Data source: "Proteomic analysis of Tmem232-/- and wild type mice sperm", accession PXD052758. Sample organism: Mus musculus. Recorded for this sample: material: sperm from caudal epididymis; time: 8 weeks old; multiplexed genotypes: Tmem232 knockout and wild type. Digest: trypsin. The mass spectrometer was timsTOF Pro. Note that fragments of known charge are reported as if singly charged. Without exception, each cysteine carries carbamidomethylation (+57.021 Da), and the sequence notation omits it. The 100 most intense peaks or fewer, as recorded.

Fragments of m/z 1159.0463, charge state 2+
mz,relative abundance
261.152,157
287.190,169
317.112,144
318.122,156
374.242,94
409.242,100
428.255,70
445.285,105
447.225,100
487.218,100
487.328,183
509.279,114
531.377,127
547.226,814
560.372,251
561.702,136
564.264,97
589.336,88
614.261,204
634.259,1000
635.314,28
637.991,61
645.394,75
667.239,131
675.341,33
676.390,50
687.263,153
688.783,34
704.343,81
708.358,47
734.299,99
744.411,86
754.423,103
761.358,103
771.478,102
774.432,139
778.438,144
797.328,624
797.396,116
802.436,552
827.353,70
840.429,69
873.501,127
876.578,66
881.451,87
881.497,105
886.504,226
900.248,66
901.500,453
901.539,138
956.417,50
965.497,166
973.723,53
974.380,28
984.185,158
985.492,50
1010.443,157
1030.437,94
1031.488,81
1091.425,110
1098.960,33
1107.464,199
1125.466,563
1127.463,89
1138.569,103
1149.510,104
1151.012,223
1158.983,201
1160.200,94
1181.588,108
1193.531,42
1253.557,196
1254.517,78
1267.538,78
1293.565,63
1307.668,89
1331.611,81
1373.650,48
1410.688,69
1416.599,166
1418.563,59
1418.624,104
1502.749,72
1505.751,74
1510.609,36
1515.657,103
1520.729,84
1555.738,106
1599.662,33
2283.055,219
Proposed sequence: LFLLADEVYQDNVYSPDCR
Assignment confidence: 99%
Molecular formula: C103H153N25O34S
Calculated mass: 2316.0732 Da
Error: +2.1 ppm
Intensity explained: 42%
Cleavages seen: 9 of 18
Protein match: Alanine aminotransferase 2 (Gpt2, Q8BGT5)
Labelled peaks:
m/z 318.122: y2-NH3
m/z 374.242: b3
m/z 445.285: internal FLLA
m/z 447.225: internal VYSP
m/z 487.328: b4
m/z 547.226: y4
m/z 634.259: y5
m/z 797.328: y6
m/z 802.436: b7
m/z 901.500: b8
m/z 1010.443: y8
m/z 1107.464: y9-H2O
m/z 1125.466: y9
m/z 1307.668: b11
m/z 1416.599: y11
m/z 1502.749: b13-H2O
m/z 1515.657: y12